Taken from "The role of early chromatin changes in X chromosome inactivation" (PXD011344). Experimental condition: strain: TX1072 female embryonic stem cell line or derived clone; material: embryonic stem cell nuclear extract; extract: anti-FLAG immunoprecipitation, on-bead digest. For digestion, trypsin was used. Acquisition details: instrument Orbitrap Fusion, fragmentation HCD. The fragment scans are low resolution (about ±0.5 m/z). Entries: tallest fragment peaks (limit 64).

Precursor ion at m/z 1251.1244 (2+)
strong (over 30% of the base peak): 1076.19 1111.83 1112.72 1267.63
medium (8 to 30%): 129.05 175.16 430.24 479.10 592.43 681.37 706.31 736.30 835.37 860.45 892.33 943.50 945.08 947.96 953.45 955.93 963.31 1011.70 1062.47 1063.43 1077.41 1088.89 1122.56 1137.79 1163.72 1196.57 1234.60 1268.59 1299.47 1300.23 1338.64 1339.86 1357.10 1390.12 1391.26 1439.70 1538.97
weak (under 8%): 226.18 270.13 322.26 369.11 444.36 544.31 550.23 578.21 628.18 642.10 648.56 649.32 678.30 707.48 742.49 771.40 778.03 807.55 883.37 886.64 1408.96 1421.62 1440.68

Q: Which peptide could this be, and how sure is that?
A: KVWYEWAVTAPVCSSIHNPTGR
P(correct): 99%

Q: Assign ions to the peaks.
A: 175.16 y1; 430.24 y4; 544.31 y5; 678.30 a5; 681.37 y6; 706.31 b5; 892.33 b6; 963.31 y18++ or b7; 1062.47 b8; 1063.43 b8 M+1; 1076.19 b19-H2O++; 1137.79 y20++; 1163.72 b9; 1234.60 b10; 1267.63 y12; 1268.59 y12 M+1; 1338.64 y13; 1421.62 y14-H2O; 1439.70 y14; 1440.68 y14 M+1; 1538.97 y15

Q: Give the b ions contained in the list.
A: b5, b6, b8, b9 and b10.

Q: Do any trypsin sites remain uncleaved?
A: The sequence shows 1: after K1.